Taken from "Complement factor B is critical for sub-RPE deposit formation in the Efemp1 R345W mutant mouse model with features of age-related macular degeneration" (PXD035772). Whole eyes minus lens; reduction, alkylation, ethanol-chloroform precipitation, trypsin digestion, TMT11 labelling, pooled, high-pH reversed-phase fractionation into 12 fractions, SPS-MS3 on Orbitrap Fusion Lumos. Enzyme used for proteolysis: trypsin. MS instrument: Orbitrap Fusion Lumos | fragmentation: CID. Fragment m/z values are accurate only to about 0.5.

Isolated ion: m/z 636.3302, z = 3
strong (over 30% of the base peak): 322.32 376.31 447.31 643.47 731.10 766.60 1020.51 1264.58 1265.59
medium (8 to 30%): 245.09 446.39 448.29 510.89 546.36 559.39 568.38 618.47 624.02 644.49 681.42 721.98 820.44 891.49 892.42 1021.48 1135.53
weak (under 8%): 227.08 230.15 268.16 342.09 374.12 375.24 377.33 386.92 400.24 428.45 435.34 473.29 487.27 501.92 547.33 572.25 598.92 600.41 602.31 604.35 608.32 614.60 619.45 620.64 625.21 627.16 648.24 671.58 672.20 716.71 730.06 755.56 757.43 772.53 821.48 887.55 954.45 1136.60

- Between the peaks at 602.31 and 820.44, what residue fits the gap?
  Gap 218.13: tryptophan (W) with dioxidation, residue mass 218.07.

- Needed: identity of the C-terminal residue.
  K, that is, lysine.

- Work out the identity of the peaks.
  322.32 = y_4²⁺; 447.31 = y_2; 643.47 = y_4; 1264.58 = b_9; 376.31 = y_1; 766.60 = b_12²⁺; 1020.51 = b_7; 731.10 = b_11²⁺; 1265.59 = b_9 13C; 891.49 = b_6; 681.42 = b_10²⁺; 644.49 = y_4 13C; 546.36 = y_3; 510.89 = b_7²⁺; 568.38 = b_8²⁺; 624.02 = b_9-H2O²⁺; 448.29 = y_2 13C; 446.39 = b_6²⁺; 820.44 = b_5; 892.42 = b_6 13C; 1021.48 = b_7 13C; 721.98 = b_11-H2O²⁺; 559.39 = b_8-H2O²⁺; 1135.53 = b_8; 547.33 = y_3 13C; 377.33 = y_1 13C; 602.31 = b_4; 772.53 = y_5; 755.56 = y_5-NH3; 757.43 = b_12-H2O²⁺; 1136.60 = b_8 13C; 386.92 = y_5²⁺; 887.55 = y_6; 487.27 = b_3; 821.48 = b_5 13C; 400.24 = b_2; 435.34 = y_6-H2O²⁺; 501.92 = b_7-H2O²⁺

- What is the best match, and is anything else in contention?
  {"[+229.1629]-GLSDW[+31.9898]AEDEPVAK[+229.1629]": "90%"}

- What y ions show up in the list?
  y1, y2, y3, y4, y5 and y6.